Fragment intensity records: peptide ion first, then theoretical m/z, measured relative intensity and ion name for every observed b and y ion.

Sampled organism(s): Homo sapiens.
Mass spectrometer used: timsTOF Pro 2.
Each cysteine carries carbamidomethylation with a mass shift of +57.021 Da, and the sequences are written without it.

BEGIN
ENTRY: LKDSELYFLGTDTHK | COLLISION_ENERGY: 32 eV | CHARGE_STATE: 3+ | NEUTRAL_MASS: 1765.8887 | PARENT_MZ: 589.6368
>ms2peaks
MZ:287.148 | RelativeIntensity:89 | label:b5 2+
MZ:385.219 | RelativeIntensity:520 | label:y3
MZ:386.203 | RelativeIntensity:403 | label:y7 2+
MZ:444.245 | RelativeIntensity:365 | label:b4
MZ:459.738 | RelativeIntensity:501 | label:y8 2+
MZ:498.755 | RelativeIntensity:662 | label:b8 2+
MZ:500.246 | RelativeIntensity:484 | label:y4
MZ:541.269 | RelativeIntensity:604 | label:y9 2+
MZ:573.288 | RelativeIntensity:387 | label:b5
MZ:601.294 | RelativeIntensity:654 | label:y5
MZ:634.332 | RelativeIntensity:287 | label:b11 2+
MZ:658.315 | RelativeIntensity:612 | label:y6
MZ:686.372 | RelativeIntensity:601 | label:b6
MZ:763.362 | RelativeIntensity:370 | label:y13 2+
MZ:771.400 | RelativeIntensity:459 | label:y7
MZ:827.410 | RelativeIntensity:417 | label:y14 2+
MZ:849.435 | RelativeIntensity:999 | label:b7
MZ:918.468 | RelativeIntensity:320 | label:y8
MZ:996.504 | RelativeIntensity:242 | label:b8
MZ:1081.531 | RelativeIntensity:256 | label:y9
END

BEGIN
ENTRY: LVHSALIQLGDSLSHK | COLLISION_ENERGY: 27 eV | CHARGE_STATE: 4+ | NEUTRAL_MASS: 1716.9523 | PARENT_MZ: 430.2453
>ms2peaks
MZ:284.172 | RelativeIntensity:800 | label:y2
MZ:350.219 | RelativeIntensity:463 | label:b3
MZ:371.204 | RelativeIntensity:831 | label:y3
MZ:428.730 | RelativeIntensity:999 | label:y8 2+
MZ:484.288 | RelativeIntensity:559 | label:y4
MZ:488.303 | RelativeIntensity:770 | label:b9 2+
MZ:621.372 | RelativeIntensity:463 | label:b6
MZ:686.347 | RelativeIntensity:445 | label:y6
MZ:734.456 | RelativeIntensity:572 | label:b7
MZ:743.368 | RelativeIntensity:867 | label:y7
MZ:856.452 | RelativeIntensity:536 | label:y8
END

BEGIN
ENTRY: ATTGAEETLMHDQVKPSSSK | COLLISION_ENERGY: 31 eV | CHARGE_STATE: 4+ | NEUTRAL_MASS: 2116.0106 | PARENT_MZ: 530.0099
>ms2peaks
MZ:402.198 | RelativeIntensity:430 | label:b5
MZ:408.209 | RelativeIntensity:643 | label:y4
MZ:488.259 | RelativeIntensity:315 | label:y9 2+
MZ:505.262 | RelativeIntensity:745 | label:y5
MZ:531.241 | RelativeIntensity:626 | label:b6
MZ:622.309 | RelativeIntensity:573 | label:y11 2+
MZ:633.357 | RelativeIntensity:500 | label:y6
MZ:729.375 | RelativeIntensity:700 | label:y13 2+
MZ:793.896 | RelativeIntensity:426 | label:y14 2+
MZ:858.417 | RelativeIntensity:454 | label:y15 2+
MZ:893.936 | RelativeIntensity:999 | label:y16 2+
MZ:1112.569 | RelativeIntensity:614 | label:y10
MZ:1243.610 | RelativeIntensity:483 | label:y11
END